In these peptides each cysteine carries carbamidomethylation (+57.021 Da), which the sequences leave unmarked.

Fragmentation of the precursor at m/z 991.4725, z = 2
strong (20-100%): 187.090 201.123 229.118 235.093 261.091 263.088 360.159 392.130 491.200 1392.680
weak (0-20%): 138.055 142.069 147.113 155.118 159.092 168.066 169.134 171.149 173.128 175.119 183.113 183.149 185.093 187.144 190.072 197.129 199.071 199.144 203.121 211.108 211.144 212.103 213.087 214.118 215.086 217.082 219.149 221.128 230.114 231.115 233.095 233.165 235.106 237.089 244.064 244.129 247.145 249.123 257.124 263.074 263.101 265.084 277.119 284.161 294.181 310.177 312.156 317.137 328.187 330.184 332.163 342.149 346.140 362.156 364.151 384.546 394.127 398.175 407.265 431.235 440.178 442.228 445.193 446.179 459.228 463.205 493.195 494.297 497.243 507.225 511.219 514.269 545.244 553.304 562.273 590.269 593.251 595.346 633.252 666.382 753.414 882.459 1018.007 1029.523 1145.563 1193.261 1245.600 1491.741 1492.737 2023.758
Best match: MMEVVFTDFESATSLFK
Match confidence: 99%
Other contenders: none found
PTMs: none; Calculated monoisotopic mass: 1980.9213 Da; Error: +4.6 ppm; Bond coverage: 14 of 16; Species: Vibrio anguillarum; Measured neutral mass: 1980.930 Da
Labelled peaks: 147.11 (y1), 171.15 (VV-28 internal), 173.13 (SL-28 internal), 183.11 (SL-18 internal), 199.07 (TD-18 internal), 199.14 (VV internal), 201.12 (SL internal), 211.11 (EV-18 internal), 217.08 (TD internal), 219.15 (VF-28 internal), 221.13 (FT-28 internal), 229.12 (EV internal), 231.12 (FT-18 internal), 233.10 (ME-28 internal), 235.09 (a2), 235.11 (DF-28 internal), 247.15 (VF internal), 249.12 (FT internal), 261.09 (ME internal), 263.09 (b2), 263.10 (DF internal), 277.12 (FE internal), 294.18 (y2), 310.18 (EVV-18 internal), 328.19 (EVV internal), 342.15 (MEV-18 internal), 346.14 (FTD-18 internal), 360.16 (MEV internal), 364.15 (FTD internal), 392.13 (b3), 407.27 (y3), 459.23 (MEVV internal), 463.21 (a4), 491.20 (b4), 493.20 (TDFE internal), 494.30 (y4), 511.22 (FTDF internal), 562.27 (a5), 590.27 (b5), 595.35 (y5), 666.38 (y6), 753.41 (y7), 882.46 (y8), 1029.52 (y9), 1245.60 (y11), 1392.68 (y12), 1491.74 (y13), 1492.74 (y13 M+1)

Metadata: Sample from Vibrio anguillarum. Digest: trypsin. Instrument: Q Exactive, HCD.